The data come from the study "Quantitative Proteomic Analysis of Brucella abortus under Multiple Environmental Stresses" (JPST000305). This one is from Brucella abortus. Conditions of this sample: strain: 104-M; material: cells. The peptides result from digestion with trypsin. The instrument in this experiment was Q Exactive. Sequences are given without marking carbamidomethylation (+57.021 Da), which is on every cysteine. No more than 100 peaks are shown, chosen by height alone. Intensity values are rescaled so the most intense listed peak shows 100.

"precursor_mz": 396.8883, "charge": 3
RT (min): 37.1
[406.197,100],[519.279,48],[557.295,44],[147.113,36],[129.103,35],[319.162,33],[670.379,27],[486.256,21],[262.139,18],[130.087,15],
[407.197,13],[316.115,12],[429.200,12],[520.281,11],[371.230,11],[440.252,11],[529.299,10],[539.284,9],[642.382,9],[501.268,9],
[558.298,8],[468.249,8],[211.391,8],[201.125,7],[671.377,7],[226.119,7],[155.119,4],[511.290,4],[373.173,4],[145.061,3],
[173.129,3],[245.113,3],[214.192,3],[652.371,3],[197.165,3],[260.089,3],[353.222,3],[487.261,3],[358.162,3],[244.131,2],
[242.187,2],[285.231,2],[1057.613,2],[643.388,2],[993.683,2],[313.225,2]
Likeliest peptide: KLEDALLSGDK
Confidence in the match: 99%
PTMs: none; Chemical formula: C51H89N13O19; Calculated mass: 1187.6398 Da; Matched intensity: 92%; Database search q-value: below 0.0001; Organism: Brucella abortus; Neutral mass: 1187.643 Da; Order taken from the database: K1-L2
Labelled peaks: 147.113: y1, 262.139: y2, 319.162: y3, 406.197: y4, 519.279: y5, 242.187: b2, 371.230: b3, 486.256: b4, 557.295: b5, 670.379: b6, 129.103: y1-H2O, 130.087: y1-NH3, 244.131: y2-H2O, 245.113: y2-NH3, 501.268: y5-H2O, 353.222: b3-H2O, 468.249: b4-H2O, 539.284: b5-H2O, 652.371: b6-H2O, 214.192: a2, 529.299: a5, 642.382: a6, 145.061: internal-SG, 173.129: internal-LS-CO, 201.125: internal-LS, 260.089: internal-SGD, 316.115: internal-EDA, 358.162: internal-LED, 373.173: internal-LSGD, 429.200: internal-LEDA, 407.197: y4 isotope, 487.261: b4 isotope, 520.281: y5 isotope, 558.298: b5 isotope, 643.388: a6 isotope, 671.377: b6 isotope